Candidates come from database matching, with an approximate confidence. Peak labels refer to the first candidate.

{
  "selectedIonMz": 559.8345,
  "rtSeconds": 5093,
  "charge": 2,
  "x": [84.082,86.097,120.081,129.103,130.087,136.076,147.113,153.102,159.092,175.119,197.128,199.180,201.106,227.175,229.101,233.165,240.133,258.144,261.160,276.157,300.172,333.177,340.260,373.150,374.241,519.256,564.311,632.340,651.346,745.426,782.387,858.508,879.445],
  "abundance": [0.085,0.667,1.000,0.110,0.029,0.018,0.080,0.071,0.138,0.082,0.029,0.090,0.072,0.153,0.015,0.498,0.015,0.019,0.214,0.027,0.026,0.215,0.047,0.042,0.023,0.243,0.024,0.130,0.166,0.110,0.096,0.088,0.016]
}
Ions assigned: [(147.113, "y1"), (276.157, "y2"), (333.177, "y3"), (519.256, "y4"), (632.340, "y5"), (745.426, "y6"), (858.508, "y7"), (261.160, "b2"), (374.241, "b3"), (129.103, "y1-H2O"), (130.087, "y1-NH3"), (258.144, "y2-H2O"), (233.165, "a2"), (199.180, "int LI-CO"), (227.175, "int LI"), (300.172, "int LW"), (340.260, "int LIL"), (373.150, "int WGE"), (84.082, "imm(K-NH3)"), (86.097, "imm(L/I)"), (120.081, "imm(F)"), (159.092, "imm(W)")]
Ranked matches:
#1 FLILLWGEK (prob. 99%)
Formula: C57H87N11O12
Theoretical neutral mass: 1117.6536 Da
Precursor error: +0.8 ppm
Matched intensity: 87%
Observed mass: 1117.654 Da

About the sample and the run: Sample species: Arabidopsis thaliana. Sample conditions: strain: Col-0; material: roots; treatment: naphthyl acetic acid; dose: 5 µM; time: 3 days after treatment (17 days growth); medium: 0.3x Murashige and Skoog, 1% sucrose, liquid; extract: anti-GFP co-immunoprecipitation of crosslinked microsomes. Proteolytic enzyme: trypsin. Run on Q Exactive.